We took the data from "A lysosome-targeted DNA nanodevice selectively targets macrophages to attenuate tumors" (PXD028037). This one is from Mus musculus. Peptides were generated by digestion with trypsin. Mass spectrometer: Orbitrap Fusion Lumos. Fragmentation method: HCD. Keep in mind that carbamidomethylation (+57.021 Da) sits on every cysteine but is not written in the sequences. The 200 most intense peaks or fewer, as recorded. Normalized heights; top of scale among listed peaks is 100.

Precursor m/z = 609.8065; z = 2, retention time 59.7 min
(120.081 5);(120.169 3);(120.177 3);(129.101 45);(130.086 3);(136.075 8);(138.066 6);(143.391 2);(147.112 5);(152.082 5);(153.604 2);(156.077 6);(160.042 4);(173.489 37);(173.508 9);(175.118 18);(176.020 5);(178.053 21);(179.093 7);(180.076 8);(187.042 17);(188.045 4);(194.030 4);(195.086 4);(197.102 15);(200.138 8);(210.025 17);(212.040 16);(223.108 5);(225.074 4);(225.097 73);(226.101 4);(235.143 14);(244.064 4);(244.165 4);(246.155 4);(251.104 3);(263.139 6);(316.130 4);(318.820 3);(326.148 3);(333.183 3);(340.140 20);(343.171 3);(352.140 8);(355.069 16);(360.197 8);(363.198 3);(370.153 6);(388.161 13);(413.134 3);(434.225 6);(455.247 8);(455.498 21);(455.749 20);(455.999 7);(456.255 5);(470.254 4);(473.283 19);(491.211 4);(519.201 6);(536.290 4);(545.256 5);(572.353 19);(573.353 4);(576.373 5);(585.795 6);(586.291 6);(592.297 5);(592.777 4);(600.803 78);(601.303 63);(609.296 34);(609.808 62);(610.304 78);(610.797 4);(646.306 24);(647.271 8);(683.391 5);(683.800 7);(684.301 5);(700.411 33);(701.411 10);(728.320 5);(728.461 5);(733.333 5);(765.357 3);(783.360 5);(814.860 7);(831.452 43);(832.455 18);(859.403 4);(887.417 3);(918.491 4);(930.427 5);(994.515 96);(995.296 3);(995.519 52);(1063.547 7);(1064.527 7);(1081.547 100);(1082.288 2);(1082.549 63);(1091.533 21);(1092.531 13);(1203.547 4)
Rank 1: HSYMQVINAR
Confidence: 0.99
Next best: -
Modifications: none | Theoretical neutral mass: 1217.5975 Da | Mass error: +0.8 ppm | Cleavages seen: 9 of 9 | Observed mass: 1217.598 Da
Fragment matches: 1081.55: y9; 994.52: y8; 610.30: p^2+ isotope; 600.80: p-H2O^2+; 225.10: b2; 601.30: p-H2O^2+ isotope; 1082.55: y9 isotope; 609.81: p^2+; 995.52: y8 isotope; 831.45: y7; 700.41: y6; 473.28: y4; 572.35: y5; 832.46: y7 isotope; 175.12: y1; 197.10: a2; 388.16: b3; 701.41: y6 isotope; 647.27: b5; 360.20: y3; 136.08: imm(Y); 1064.53: y9-NH3; 1063.55: y9-H2O; 519.20: b4; 370.15: b3-H2O; 223.11: int(SY-CO); 683.39: y6-NH3; 728.32: b6-H2O; 226.10: b2 isotope; 246.16: y2; 859.40: b7; 573.35: y5 isotope; 343.17: y3-NH3; 251.10: int(SY)